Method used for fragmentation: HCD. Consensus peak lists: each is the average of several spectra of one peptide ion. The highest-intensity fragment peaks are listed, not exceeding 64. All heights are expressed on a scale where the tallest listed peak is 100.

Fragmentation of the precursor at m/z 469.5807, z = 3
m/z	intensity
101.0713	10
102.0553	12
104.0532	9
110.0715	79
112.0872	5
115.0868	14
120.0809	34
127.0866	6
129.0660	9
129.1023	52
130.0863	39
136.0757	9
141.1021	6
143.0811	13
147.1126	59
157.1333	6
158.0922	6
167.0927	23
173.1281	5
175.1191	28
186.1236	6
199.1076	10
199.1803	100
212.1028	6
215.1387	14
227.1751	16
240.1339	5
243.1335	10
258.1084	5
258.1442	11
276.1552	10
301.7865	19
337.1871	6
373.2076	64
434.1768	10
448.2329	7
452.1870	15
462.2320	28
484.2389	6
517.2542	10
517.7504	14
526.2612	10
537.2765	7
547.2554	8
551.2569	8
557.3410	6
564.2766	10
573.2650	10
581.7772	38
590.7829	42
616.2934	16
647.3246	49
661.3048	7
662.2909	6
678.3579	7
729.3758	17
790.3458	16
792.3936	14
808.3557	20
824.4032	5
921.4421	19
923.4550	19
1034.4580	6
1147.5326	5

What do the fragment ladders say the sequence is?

From precursor m/z 469.5807 and charge 3+, the neutral mass comes to 1405.720 Da.

y fragments, read from the C-terminus, starting with one water and one proton (19.018):
y1 147.1126: +128.0948 = K
y2 276.1552: +129.0426 = E
y3 373.2076: +97.0524 = P
y5 616.2934: +243.0858 = a gap, perhaps D + Q, or E + N, or G + W
y6 729.3758: +113.0824 = L/I
y? 923.4550: +194.0792 = a gap, perhaps G + H
Beyond the last y ion, up to the whole peptide (MH+): 483.27 = a gap of unknown composition

b ladder from the N-terminus, baseline proton = 1.007:
b2 227.1751: +226.1678 = possibly L/I + L/I
b? 678.3579: +451.1828 = a gap of unknown composition

Given the precursor mass, the b ion at 227.1751 and the y ion at 923.4550 break bonds that are 257.10 apart: a gap, perhaps A + W, or E + Q

So far the sequence reads [226.1678 Da][257.10 Da][194.0792 Da]L[243.0858 Da]PEK, with masses in place of the unread parts. Each L may be isoleucine.

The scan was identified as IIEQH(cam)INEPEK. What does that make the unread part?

- II: calculated 226.168, observed 226.1678
- EQ: calculated 257.101, observed 257.10
- H(cam): calculated 194.080, observed 194.0792
- NE: calculated 243.086, observed 243.0858
The peptide's calculated mass is 1405.720 Da.

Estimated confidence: confident, 99%
Peak annotations:
ion	m/z
y1	147.1126
y2	276.1552
y3	373.2076
y5	616.2934
y6	729.3758
y7	923.4550
y7^2+	462.2320
y8^2+	526.2612
y9^2+	590.7829
y10^2+	647.3246
b2	227.1751
b5	678.3579
y1-H2O	129.1023
y1-NH3	130.0863
y2-H2O	258.1442
y4-H2O	484.2389
y8-H2O^2+	517.2542
y9-H2O^2+	581.7772
a2	199.1803
internal IE-CO	215.1387
internal IE	243.1335
internal EQ	258.1084
internal EQH(cam)-H2O	434.1768
internal EQH(cam)	452.1870
internal H(cam)INE	551.2569
imm. Q	101.0713
imm. E	102.0553
imm. H	110.0715